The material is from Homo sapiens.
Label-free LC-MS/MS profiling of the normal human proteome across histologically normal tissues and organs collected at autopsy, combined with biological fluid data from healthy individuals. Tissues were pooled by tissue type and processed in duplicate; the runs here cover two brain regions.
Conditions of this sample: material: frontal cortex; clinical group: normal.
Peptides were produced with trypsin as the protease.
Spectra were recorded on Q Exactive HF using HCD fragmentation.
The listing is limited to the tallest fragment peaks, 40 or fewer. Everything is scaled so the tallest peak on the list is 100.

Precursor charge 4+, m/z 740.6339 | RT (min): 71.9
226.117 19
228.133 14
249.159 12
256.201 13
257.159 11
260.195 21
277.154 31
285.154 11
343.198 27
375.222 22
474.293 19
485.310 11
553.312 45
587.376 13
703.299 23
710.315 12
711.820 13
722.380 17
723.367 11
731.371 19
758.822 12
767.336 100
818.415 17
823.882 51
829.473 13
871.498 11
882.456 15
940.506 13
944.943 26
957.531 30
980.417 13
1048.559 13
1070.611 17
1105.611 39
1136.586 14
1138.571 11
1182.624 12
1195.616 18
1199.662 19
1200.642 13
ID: NPPSARN[Deamidated]GGHETDAQILELNQQLVDLK as its M+1 isotope (leaning); else N[Deamidated]PPSARNGGHETDAQILELNQQLVDLK as its M+1 isotope (doubtful)
Precursor neutral mass: 2958.506 Da (M+1 peak)
Peak assignments for the first candidate:
260.20,y_2
375.22,y_3
474.29,y_4
587.38,y_5
957.53,y_8
1070.61,y_9
1199.66,y_10
703.30,b_14^2
767.34,b_15^2
823.88,b_16^2
944.94,b_18^2
940.51,y_8-17
1182.62,y_10-17
758.82,b_15-17^2
228.13,int. LN